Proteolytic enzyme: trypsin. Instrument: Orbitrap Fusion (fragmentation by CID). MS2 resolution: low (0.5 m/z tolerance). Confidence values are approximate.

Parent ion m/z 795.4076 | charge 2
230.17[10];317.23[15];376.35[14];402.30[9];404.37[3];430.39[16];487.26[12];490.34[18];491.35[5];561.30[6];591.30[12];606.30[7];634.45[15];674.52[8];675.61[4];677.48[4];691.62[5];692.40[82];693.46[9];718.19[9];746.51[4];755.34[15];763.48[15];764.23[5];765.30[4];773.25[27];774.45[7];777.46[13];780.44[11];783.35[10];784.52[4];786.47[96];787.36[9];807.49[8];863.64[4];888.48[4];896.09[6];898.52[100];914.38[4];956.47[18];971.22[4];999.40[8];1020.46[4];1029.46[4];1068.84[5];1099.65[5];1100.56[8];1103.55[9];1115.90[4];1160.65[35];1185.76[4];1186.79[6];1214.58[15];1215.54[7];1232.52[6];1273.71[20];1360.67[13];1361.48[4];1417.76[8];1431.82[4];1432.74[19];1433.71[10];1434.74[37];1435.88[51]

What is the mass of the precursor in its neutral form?
1588.801 Da, obtained as 2 × (m/z − 1.00728).

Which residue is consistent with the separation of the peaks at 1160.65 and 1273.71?
A difference of 113.06 is observed; it matches leucine or isoleucine (L/I), residue mass 113.08.

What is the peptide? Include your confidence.
(tmt)-SLGFC(mmts)DTTNK(tmt) - 0.99

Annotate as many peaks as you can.
317.23 b_1, 376.35 y_1, 402.30 a_2, 404.37 y_5++, 430.39 b_2, 487.26 b_3, 490.34 y_2, 491.35 y_2 iso1, 591.30 y_3, 606.30 a_4, 634.45 b_4, 674.52 y_4-H2O, 675.61 y_4-H2O iso1, 692.40 y_4, 693.46 y_4 iso1, 755.34 a_5, 783.35 b_5, 784.52 b_5 iso1, 786.47 p-H2O++, 807.49 y_5, 898.52 b_6, 956.47 y_6, 999.40 b_7, 1100.56 b_8, 1103.55 y_7, 1160.65 y_8, 1214.58 b_9, 1215.54 b_9 iso1, 1273.71 y_9

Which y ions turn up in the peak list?
y1, y2, y3, y4, y5, y6, y7, y8 and y9.

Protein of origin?
Complement C1q subcomponent subunit A (C1QA, P02745), residues 186 to 195.

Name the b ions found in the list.
b1, b2, b3, b4, b5, b6, b7, b8 and b9.